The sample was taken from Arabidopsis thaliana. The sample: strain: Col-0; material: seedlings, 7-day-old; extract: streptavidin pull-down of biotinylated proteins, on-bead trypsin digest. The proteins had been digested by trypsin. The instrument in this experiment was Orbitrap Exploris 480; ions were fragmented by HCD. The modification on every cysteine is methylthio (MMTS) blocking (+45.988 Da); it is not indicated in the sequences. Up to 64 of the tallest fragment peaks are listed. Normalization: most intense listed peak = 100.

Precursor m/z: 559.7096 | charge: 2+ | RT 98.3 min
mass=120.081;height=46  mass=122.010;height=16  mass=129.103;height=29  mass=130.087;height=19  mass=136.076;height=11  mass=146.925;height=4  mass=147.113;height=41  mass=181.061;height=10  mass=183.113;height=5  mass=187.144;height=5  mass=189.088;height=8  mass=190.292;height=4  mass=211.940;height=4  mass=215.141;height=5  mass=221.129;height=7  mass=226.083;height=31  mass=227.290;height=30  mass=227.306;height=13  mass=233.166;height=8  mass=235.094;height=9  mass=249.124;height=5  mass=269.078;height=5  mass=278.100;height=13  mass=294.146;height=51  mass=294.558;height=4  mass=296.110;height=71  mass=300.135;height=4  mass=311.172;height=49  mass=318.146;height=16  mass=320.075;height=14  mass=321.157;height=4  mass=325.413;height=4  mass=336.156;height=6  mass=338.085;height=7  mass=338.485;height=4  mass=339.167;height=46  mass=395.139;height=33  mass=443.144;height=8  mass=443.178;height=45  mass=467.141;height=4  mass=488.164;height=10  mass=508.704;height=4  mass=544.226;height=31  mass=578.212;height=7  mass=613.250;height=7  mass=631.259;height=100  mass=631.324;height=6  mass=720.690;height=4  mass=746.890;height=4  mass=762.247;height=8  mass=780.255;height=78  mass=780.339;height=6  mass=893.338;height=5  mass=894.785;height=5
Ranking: {"(-18.01)-ENLCSTFCK": "75%", "something unlisted": "25%"}
Neutral mass: 1117.405 Da
Ion assignments: {"Imm-F": 120.081, "y1-H2O": 129.103, "y1-NH3": 130.087, "y1": 147.113, "int. ST": 189.088, "int. TF-CO": 221.129, "b2": 226.083, "int. TF": 249.124, "y2-H2O": 278.100, "y2": 296.110, "a3": 311.172, "int. STF-H2O": 318.146, "int. CST-H2O": 320.075, "b3-H2O": 321.157, "int. STF": 336.156, "int. CST": 338.085, "b3": 339.167, "y3": 443.178, "b4": 488.164, "y4": 544.226, "y5-H2O": 613.250, "y5": 631.259, "y6-H2O": 762.247, "y6": 780.255, "y7": 893.338}